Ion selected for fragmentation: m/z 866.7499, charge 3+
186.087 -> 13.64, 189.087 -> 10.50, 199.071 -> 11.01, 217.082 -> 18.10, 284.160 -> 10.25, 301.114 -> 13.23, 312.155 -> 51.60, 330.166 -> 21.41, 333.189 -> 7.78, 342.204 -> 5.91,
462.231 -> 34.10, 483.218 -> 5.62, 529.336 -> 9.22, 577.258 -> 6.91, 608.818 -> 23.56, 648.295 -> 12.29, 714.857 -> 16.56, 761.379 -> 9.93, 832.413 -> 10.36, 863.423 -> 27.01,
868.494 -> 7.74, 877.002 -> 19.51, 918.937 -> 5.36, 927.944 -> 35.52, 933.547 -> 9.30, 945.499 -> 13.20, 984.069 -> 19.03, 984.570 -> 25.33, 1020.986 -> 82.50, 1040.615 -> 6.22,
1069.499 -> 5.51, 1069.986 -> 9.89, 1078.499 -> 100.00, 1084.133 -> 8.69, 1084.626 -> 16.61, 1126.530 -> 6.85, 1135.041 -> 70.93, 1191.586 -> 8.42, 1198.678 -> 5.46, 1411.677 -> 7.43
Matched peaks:
- y3 +ASR, 333.189
- y4 +E, 462.231
- y5 +D, 577.258
- y6 +A, 648.295
- y7 +L, 761.379
- y8 +A, 832.413
- y9 +L, 945.499
- y11++ +RD, 608.818
- y13++ +PD, 714.857
- y16++ +D[Dehydrated]SL, 863.423
- y17++ +E, 927.944
- y18++ +W, 1020.986
- y19++ +D, 1078.499
- y20++ +L, 1135.041
- y21++ +I, 1191.586
- b2 +DT, 217.082
- b3 +I, 330.166
- y13-NH3, 1411.677
- y17-H2O++, 918.937
- y19-H2O++, 1069.499
- y19-NH3++, 1069.986
- y20-NH3++, 1126.530
- b2-H2O, 199.071
- b3-H2O, 312.155
- a2, 189.087
- int ILD, 342.204
Proposed sequence: DTILDWED[Dehydrated]SLPDRDLALADEASR [70%]; alternatively DTILDWEDS[Dehydrated]LPDRDLALADEASR [15%]
These differ only in where the modification sits.
Neutral mass: 2597.228 Da

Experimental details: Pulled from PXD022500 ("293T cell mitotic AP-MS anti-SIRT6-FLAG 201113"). The specimen is from Homo sapiens. Sample conditions: strain: HEK293T; material: cells; treatment: paclitaxel (mitotic arrest); time: mitosis; medium: DMEM with 10% fetal bovine serum; extract: anti-FLAG immunoprecipitation, in-gel digest. Protease used: trypsin. Run on Q Exactive HF, fragmented with HCD.